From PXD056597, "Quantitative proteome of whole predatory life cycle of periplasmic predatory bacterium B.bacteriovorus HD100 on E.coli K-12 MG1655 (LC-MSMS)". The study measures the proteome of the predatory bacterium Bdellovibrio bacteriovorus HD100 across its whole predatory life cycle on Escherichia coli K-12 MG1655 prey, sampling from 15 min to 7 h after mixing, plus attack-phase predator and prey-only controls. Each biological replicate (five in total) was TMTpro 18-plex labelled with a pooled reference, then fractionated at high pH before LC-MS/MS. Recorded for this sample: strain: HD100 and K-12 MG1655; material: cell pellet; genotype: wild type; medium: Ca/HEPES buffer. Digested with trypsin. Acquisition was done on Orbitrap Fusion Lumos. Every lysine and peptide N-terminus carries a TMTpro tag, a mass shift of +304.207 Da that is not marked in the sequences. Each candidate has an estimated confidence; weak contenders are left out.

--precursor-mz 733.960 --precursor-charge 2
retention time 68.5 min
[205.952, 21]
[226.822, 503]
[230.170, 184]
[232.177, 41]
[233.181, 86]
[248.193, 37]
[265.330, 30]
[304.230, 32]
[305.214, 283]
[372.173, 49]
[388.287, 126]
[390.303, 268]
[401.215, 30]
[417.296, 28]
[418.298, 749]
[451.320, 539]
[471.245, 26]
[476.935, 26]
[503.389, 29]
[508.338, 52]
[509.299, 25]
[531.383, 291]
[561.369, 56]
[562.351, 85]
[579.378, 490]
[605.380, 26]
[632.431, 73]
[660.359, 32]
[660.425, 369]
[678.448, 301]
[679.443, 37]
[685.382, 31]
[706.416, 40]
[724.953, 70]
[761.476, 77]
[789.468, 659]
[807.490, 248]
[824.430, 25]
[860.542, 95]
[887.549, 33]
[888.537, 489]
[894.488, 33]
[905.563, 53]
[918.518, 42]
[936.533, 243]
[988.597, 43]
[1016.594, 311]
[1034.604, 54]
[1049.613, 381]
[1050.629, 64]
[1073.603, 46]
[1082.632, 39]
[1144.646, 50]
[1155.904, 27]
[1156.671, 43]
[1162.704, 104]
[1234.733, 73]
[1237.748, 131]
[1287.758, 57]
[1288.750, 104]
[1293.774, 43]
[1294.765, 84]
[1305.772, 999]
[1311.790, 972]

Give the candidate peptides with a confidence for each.
LLEEVQK
Reliability: almost certain

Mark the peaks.
451.320 is y1 +K, 579.378 is y2 +Q, 678.448 is y3 +V, 807.490 is y4 +E, 936.533 is y5 +E, 1049.613 is y6 +L, 418.298 is b1 +L, 531.383 is b2 +L, 660.425 is b3 +E, 789.468 is b4 +E, 888.537 is b5 +V, 1016.594 is b6 +Q, 561.369 is y2-H2O, 562.351 is y2-NH3, 918.518 is y5-H2O, 390.303 is a1, 503.389 is a2, 632.431 is a3, 761.476 is a4, 860.542 is a5, 988.597 is a6, 724.953 is precursor-H2O++, 372.173 is internal LEE, 471.245 is internal LEEV, 305.214 is whole tag

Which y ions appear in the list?
y1, y2, y3, y4, y5 and y6.

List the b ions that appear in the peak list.
b1, b2, b3, b4, b5 and b6.